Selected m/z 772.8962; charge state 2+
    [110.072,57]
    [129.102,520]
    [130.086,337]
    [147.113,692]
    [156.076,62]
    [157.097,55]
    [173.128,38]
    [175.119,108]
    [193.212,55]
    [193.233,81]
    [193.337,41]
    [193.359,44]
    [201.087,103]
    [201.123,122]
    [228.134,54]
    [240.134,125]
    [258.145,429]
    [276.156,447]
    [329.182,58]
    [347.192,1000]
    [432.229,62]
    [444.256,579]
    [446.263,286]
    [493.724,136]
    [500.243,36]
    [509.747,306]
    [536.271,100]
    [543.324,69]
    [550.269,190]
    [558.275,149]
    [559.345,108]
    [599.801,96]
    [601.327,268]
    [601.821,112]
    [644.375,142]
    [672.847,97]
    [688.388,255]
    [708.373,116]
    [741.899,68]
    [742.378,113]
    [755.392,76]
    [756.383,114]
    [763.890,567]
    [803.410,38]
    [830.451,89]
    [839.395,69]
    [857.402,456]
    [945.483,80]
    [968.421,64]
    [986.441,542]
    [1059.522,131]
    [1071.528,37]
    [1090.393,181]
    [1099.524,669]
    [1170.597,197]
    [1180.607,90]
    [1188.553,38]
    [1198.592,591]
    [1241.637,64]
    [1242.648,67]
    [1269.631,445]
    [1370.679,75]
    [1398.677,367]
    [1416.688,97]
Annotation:
147.113	y(1)
276.156	y(2)
347.192	y(3)
446.263	y(4)
559.345	y(5)
688.388	y(6)
803.410	y(7)
601.327	y(10)(2+)
708.373	y(12)(2+)
500.243	b(4)
742.378	b(6)
857.402	b(7)
986.441	b(8)
493.724	b(8)(2+)
1099.524	b(9)
550.269	b(9)(2+)
1198.592	b(10)
599.801	b(10)(2+)
1269.631	b(11)
1398.677	b(12)
129.102	y(1)-18
130.086	y(1)-17
258.145	y(2)-18
329.182	y(3)-18
839.395	b(7)-18
968.421	b(8)-18
201.123	a(2)
1071.528	a(9)
1170.597	a(10)
1241.637	a(11)
1370.679	a(12)
763.890	prec-18(2+)
201.087	AE internal
1242.648	a(11) isotope
Best candidate: EVDRLEDELVAEK (99%)
PTMs: none | Theoretical neutral mass: 1543.7730 Da | Mass error: +3.2 ppm | Share of listed intensity explained: 74% | Bond coverage: 10 of 12

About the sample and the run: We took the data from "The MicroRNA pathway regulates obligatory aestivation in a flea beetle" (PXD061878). The sample originates from Psylliodes chrysocephalus. Conditions of this sample: material: whole body, adult females (pool of 4). Digested with trypsin. Instrument = Q Exactive; fragmentation = HCD.